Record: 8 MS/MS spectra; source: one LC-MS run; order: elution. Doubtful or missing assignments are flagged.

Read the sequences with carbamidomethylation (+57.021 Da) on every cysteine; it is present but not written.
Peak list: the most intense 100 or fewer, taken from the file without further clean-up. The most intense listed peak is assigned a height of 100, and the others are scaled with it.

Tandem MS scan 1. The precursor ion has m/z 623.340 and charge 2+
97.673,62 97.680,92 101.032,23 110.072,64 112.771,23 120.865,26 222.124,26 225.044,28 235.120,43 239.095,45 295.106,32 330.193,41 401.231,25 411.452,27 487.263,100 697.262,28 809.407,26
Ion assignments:
y(4)+: 487.263
b(2)+: 235.120
b(3)-H2O+: 330.193
b(4)-H2O+: 401.231
imm(H): 110.072
Candidates: {"HPLAPKDPSQR": "60%"}

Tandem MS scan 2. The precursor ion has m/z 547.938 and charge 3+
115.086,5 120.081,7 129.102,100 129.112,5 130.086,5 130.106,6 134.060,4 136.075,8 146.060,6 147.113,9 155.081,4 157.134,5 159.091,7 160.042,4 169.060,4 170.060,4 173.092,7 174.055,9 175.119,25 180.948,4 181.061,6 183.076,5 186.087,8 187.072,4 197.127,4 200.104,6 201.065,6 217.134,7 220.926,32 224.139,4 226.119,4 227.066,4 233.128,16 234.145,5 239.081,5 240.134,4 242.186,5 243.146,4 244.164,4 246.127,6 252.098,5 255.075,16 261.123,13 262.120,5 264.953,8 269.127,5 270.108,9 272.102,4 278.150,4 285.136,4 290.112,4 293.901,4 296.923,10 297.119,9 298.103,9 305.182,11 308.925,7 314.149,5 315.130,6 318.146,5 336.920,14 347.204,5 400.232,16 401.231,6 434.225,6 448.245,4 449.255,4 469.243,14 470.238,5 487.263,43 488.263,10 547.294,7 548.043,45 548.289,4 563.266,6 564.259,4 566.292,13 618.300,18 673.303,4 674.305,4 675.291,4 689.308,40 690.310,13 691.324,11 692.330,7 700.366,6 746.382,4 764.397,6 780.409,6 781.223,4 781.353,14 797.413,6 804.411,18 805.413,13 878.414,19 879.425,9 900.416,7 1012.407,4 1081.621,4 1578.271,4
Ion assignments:
y(1)+: 175.119
y(4)+: 487.263
y(5)+: 618.300
y(6)+: 781.353
y(7)+: 878.414
b(2)+: 243.146
b(4)+: 469.243
b(5)+: 566.292
b(7)+: 764.397
y(4)-NH3+: 470.238
y(12)-H2O++: 691.324
b(2)-NH3+: 226.119
b(7)-H2O+: 746.382
imm(R): 129.112
imm(Y): 136.075
y(4)+ iso1: 488.263
y(7)+ iso1: 879.425
Candidates: {"KNPEPPTPYMPSQR": "99%"}
Source protein: Uncharacterized protein (LtaPh_2005600, A0A640KEI6)
Protein positions: 81-94
Stretches of unproven order: K1-N2, P3-E4, P6-T7, P11-Q13

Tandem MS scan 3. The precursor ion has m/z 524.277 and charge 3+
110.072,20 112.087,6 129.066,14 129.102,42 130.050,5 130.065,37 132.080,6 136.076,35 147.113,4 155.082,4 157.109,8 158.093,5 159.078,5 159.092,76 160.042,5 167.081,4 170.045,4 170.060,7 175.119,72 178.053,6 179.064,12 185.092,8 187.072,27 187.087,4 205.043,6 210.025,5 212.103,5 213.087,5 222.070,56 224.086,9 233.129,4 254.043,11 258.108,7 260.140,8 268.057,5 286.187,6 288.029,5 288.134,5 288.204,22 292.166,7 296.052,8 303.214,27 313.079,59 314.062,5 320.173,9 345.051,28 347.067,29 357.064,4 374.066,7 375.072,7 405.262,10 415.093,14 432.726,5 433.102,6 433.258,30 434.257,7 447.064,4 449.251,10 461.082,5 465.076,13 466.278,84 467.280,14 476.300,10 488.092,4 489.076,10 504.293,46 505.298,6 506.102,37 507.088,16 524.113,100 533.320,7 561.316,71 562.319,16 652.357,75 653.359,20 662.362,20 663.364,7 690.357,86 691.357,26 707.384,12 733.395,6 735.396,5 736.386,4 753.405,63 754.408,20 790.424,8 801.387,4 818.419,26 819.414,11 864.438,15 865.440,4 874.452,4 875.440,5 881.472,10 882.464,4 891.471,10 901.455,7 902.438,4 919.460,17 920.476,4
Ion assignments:
y(1)+: 175.119
y(2)+: 303.214
y(3)+: 466.278
y(4)+: 652.357
y(5)+: 753.405
y(6)+: 881.472
b(2)+: 320.173
b(3)+: 433.258
b(4)+: 504.293
b(5)+: 561.316
b(6)+: 690.357
b(7)+: 818.419
b(8)+: 919.460
y(1)-H2O+: 157.109
y(1)-NH3+: 158.093
y(2)-NH3+: 286.187
y(3)-NH3+: 449.251
y(5)-H2O+: 735.396
y(5)-NH3+: 736.386
y(6)-NH3+: 864.438
y(6)-NH3++: 432.726
b(7)-NH3+: 801.387
b(8)-H2O+: 901.455
b(8)-NH3+: 902.438
a(3)+: 405.262
a(4)+: 476.300
a(5)+: 533.320
a(6)+: 662.362
a(7)+: 790.424
a(8)+: 891.471
internal AG: 129.066
internal GE-CO: 159.078
internal GE: 187.072
internal EQ: 258.108
internal TW-CO: 260.140
internal TW: 288.134
internal YK: 292.166
imm(R-NH3): 112.087
imm(Y): 136.076
imm(W): 159.092
b(3)+ iso1: 434.257
y(3)+ iso1: 467.280
b(4)+ iso1: 505.298
b(5)+ iso1: 562.319
y(4)+ iso1: 653.359
a(6)+ iso1: 663.364
b(6)+ iso1: 691.357
y(5)+ iso1: 754.408
y(6)-NH3+ iso1: 865.440
Candidates: {"RYLAGEQTWYKR": "99%"}
Source protein: Uncharacterized protein (LtaPh_1513400, A0A640KIL4)
Protein positions: 188-199
Stretches of unproven order: R1-Y2

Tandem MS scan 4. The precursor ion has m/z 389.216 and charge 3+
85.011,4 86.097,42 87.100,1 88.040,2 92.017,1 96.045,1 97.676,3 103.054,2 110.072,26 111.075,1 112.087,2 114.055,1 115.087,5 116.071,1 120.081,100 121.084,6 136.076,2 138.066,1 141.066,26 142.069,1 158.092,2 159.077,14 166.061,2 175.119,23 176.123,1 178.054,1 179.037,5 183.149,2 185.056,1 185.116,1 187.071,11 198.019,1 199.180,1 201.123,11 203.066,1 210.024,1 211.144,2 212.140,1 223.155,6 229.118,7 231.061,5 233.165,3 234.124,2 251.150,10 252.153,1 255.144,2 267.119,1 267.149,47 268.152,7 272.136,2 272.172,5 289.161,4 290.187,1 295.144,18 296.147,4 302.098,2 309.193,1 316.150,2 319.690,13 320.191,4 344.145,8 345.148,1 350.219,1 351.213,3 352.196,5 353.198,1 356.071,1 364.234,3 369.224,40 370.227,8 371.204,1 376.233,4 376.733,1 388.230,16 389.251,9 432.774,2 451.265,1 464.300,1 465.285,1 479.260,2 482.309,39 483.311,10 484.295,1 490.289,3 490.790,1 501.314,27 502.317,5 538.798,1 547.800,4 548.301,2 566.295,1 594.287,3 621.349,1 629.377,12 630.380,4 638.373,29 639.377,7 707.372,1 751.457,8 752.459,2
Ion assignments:
y(1)+: 175.119
y(2)+: 289.161
y(4)+: 501.314
y(5)+: 638.373
y(5)++: 319.690
y(6)+: 751.457
y(6)++: 376.233
y(7)++: 432.774
y(8)++: 490.289
y(9)++: 547.800
b(2)+: 187.071
b(3)+: 302.098
y(1)-NH3+: 158.092
y(2)-NH3+: 272.136
y(3)-NH3+: 371.204
y(5)-NH3+: 621.349
y(9)-H2O++: 538.798
a(2)+: 159.077
internal DDL: 344.145
internal HIV: 350.219
internal LLH: 364.234
internal DLLH: 479.260
imm(L/I): 86.097
imm(D): 88.040
imm(H): 110.072
imm(R-NH3): 112.087
imm(L/I) iso1: 87.100
imm(H) iso1: 111.075
y(1)+ iso1: 176.123
y(5)++ iso1: 320.191
internal DDL iso1: 345.148
y(6)++ iso1: 376.733
y(8)++ iso1: 490.790
y(4)+ iso1: 502.317
y(9)++ iso1: 548.301
y(5)+ iso1: 639.377
y(6)+ iso1: 752.459
Candidates: {"ADDLLHIVNR": "99%"}
Source protein: Uncharacterized protein (LtaPh_3120300, A0A640KQ07)
Protein positions: 84-93
Stretches of unproven order: I7-V8

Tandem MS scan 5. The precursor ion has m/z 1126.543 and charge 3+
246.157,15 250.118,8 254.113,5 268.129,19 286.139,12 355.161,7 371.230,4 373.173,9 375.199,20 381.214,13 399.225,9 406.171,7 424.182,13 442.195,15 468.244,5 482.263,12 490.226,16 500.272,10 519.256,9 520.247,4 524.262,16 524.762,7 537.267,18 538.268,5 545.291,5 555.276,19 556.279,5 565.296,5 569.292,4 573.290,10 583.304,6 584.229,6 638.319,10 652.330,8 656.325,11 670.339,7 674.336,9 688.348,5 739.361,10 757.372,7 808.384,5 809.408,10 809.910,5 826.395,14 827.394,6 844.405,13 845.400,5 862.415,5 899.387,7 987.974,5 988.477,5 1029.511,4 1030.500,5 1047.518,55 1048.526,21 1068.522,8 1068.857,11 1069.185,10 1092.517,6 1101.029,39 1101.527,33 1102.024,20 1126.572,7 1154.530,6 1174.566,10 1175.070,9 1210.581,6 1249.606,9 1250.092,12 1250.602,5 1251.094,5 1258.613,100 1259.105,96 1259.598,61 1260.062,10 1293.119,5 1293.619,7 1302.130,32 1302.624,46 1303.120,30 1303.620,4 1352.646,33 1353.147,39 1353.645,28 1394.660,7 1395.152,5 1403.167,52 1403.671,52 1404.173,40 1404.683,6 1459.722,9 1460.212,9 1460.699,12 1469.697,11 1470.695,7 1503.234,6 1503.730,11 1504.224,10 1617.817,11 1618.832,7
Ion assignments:
y(2)+: 246.157
y(3)+: 375.199
y(4)+: 490.226
y(9)+: 1047.518
y(9)++: 524.262
y(11)++: 638.319
y(15)+: 1617.817
y(15)++: 809.408
y(18)++: 987.974
y(20)++: 1101.029
y(21)++: 1174.566
y(24)++: 1302.130
y(25)++: 1352.646
y(26)++: 1403.167
y(27)++: 1459.722
y(28)++: 1503.234
y(30)+++: 1068.522
b(4)+: 373.173
b(6)+: 573.290
b(7)+: 674.336
b(9)+: 862.415
b(11)+: 1030.500
b(25)++: 1258.613
y(9)-H2O+: 1029.511
y(20)-NH3++: 1092.517
y(24)-H2O++: 1293.119
y(26)-NH3++: 1394.660
b(3)-H2O+: 254.113
b(4)-H2O+: 355.161
b(5)-H2O+: 442.195
b(6)-H2O+: 555.276
b(7)-H2O+: 656.325
b(8)-H2O+: 757.372
b(9)-H2O+: 844.405
b(25)-H2O++: 1249.606
b(25)-NH3++: 1250.092
a(6)+: 545.291
internal SPT-H2O: 268.129
internal SPT: 286.139
internal PTSL: 399.225
internal PTSLT: 500.272
internal PENQD: 584.229
y(9)++ iso1: 524.762
b(6)-H2O+ iso1: 556.279
y(15)++ iso1: 809.910
b(9)-H2O+ iso1: 845.400
y(18)++ iso1: 988.477
y(9)+ iso1: 1048.526
y(30)+++ iso1: 1068.857
y(30)+++ iso2: 1069.185
y(20)++ iso1: 1101.527
y(20)++ iso2: 1102.024
y(21)++ iso1: 1175.070
b(25)-NH3++ iso1: 1250.602
b(25)-NH3++ iso2: 1251.094
b(25)++ iso1: 1259.105
b(25)++ iso2: 1259.598
y(24)-H2O++ iso1: 1293.619
y(24)++ iso1: 1302.624
y(24)++ iso2: 1303.120
y(24)++ iso3: 1303.620
y(25)++ iso1: 1353.147
y(25)++ iso2: 1353.645
y(26)-NH3++ iso1: 1395.152
y(26)++ iso1: 1403.671
y(26)++ iso2: 1404.173
y(26)++ iso3: 1404.683
y(27)++ iso1: 1460.212
y(28)++ iso1: 1503.730
y(28)++ iso2: 1504.224
y(15)+ iso1: 1618.832
Candidates: {"SSPTSLTTSPAFPENQDAASIIDGKTRDDEAR": "99%"}
Source protein: tRNA pseudouridine synthase A-like protein (LtaPh_1909300, A0A640KFM5)
Protein positions: 115-146
Stretches of unproven order: P3-T4, P10-A11, P13-E14, N15-D17, A18-I21, I22-D23, G24-K25, T26-D28, A31-R32

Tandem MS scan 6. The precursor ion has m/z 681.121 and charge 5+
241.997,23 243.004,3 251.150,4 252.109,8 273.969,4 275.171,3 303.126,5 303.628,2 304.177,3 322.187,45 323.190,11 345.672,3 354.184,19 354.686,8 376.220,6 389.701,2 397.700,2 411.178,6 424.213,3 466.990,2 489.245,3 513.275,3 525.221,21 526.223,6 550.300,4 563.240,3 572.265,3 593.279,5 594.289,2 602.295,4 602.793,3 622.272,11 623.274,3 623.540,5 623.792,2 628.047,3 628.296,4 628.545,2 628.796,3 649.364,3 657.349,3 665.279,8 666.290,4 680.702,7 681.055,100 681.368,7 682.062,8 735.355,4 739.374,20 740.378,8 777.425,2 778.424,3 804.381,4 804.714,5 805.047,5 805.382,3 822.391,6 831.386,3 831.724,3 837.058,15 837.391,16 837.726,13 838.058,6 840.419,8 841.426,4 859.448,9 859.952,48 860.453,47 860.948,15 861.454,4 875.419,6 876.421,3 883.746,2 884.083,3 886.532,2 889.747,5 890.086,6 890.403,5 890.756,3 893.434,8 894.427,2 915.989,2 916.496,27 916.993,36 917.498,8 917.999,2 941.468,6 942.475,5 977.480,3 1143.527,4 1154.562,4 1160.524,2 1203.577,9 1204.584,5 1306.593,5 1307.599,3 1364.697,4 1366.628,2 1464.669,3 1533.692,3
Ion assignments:
y(3)+: 275.171
y(4)+: 376.220
y(5)+: 513.275
y(7)+: 739.374
y(8)+: 840.419
y(9)+: 977.480
y(9)++: 489.245
y(11)+: 1203.577
y(11)++: 602.295
y(12)+: 1366.628
y(21)+++: 837.058
y(23)+++: 889.747
b(3)+: 411.178
b(4)+: 525.221
b(5)+: 622.272
b(6)+: 735.355
b(7)+: 822.391
b(8)+: 893.434
y(11)-H2O++: 593.279
b(5)-NH3++: 303.126
b(7)-H2O+: 804.381
b(8)-H2O+: 875.419
b(14)-H2O++: 831.386
b(5)-NH3++ iso1: 303.628
b(4)+ iso1: 526.223
y(11)++ iso1: 602.793
b(5)+ iso1: 623.274
y(7)+ iso1: 740.378
b(7)-H2O+ iso1: 805.382
y(21)+++ iso1: 837.391
y(21)+++ iso2: 837.726
y(21)+++ iso3: 838.058
y(8)+ iso1: 841.426
b(8)-H2O+ iso1: 876.421
y(23)+++ iso1: 890.086
y(11)+ iso1: 1204.584
Candidates: {"SWHNPLSAPSMWEREVQYPEHTPEHTGAK": "99%"}
Source protein: Uncharacterized protein (LtaPh_0301400, A0A640KCN9)
Protein positions: 130-158
Stretches of unproven order: S1-H3, P9-Q17, P19-E20, P23-E24, G27-K29
Likely also present: AHLPTRPLPDYEVVFER (3+, m/z 680.36): b(3)+ 322.187, y(4)+ 550.300, y(5)+ 649.364, b(8)+ 886.532, y(7)+ 941.468

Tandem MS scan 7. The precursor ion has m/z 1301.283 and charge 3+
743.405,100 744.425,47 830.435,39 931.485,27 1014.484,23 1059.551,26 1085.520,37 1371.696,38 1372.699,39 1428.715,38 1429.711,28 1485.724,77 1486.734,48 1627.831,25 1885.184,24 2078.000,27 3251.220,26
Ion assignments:
y(7)+: 743.405
y(8)+: 830.435
y(9)+: 931.485
y(11)+: 1059.551
y(15)+: 1371.696
y(16)+: 1428.715
y(17)+: 1485.724
b(10)+: 1014.484
b(11)+: 1085.520
y(15)+ iso1: 1372.699
y(16)+ iso1: 1429.711
y(17)+ iso1: 1486.734
Candidates: {"RAAAMGAQQEAHFEQQAMFAELGGPGGTGATSPPLSSSR": "60%"}

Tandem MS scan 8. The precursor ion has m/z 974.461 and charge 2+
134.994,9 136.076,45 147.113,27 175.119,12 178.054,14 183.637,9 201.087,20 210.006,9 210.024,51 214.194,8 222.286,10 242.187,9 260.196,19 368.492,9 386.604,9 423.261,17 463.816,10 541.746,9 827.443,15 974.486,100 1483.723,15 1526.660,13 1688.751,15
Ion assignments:
y(1)+: 147.113
y(2)+: 260.196
y(3)+: 423.261
y(11)+: 1483.723
b(2)+: 201.087
y(2)-H2O+: 242.187
imm(Y): 136.076
Candidates: {"EAYTSEEWREMLYLK": "90%"}
Source protein: Uncharacterized protein (LtaPh_1612200, A0A640KCQ4)
Protein positions: 531-545
Stretches of unproven order: E1-A2, Y3-T4, S5-L12

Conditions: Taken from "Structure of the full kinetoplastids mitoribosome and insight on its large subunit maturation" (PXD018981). Species listed for the study: Leishmania tarentolae and Trypanosoma cruzi cruzi. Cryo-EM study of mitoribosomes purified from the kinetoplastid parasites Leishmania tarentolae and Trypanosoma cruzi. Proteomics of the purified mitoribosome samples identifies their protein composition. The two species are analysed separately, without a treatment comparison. Proteins precipitated in cold ammonium acetate/methanol, digested with trypsin, analysed by nanoLC-MS/MS on a Q Exactive Plus with EASY-nanoLC 1000, label-free. Digested with trypsin. Fragment ions were generated by HCD.